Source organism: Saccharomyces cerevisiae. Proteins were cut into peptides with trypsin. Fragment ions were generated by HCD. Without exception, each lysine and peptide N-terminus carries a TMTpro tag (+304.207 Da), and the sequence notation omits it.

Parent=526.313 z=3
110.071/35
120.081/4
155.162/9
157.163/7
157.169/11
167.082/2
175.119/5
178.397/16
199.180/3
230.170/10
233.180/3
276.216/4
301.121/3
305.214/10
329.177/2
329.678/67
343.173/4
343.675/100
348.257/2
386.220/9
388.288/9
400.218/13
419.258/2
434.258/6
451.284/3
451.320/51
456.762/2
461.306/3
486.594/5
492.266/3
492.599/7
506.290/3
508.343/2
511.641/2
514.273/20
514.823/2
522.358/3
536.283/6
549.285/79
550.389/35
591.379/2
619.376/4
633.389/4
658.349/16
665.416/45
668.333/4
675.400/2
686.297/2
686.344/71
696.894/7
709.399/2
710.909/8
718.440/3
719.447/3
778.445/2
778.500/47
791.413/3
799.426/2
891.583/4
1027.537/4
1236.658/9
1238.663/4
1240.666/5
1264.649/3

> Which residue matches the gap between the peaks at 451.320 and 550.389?
The observed gap, 99.069, agrees with the residue mass of valine (V), 99.068.

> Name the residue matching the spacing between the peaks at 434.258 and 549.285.
The distance between the peaks is 115.027, which fits the residue mass of aspartate (D), 115.027.

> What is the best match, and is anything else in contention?
EDHILDVK, probability 99%

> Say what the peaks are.
343.675 -> b3++; 549.285 -> b2; 686.344 -> b3; 451.320 -> y1; 778.500 -> y4; 665.416 -> y3; 110.071 -> imm. H; 550.389 -> y2; 514.273 -> b6++; 658.349 -> a3; 400.218 -> b4++; 305.214 -> cleaved tag; 434.258 -> b1; 1027.537 -> b6; 891.583 -> y5; 668.333 -> b3-H2O; 799.426 -> b4; 456.762 -> b5++; 514.823 -> y6++

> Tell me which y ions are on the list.
y1, y2, y3, y4, y5 and y6.

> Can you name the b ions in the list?
b1, b2, b3, b4, b5 and b6.

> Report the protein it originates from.
Dihydrolipoyl dehydrogenase, mitochondrial (LPD1, P09624), residues 161 to 168.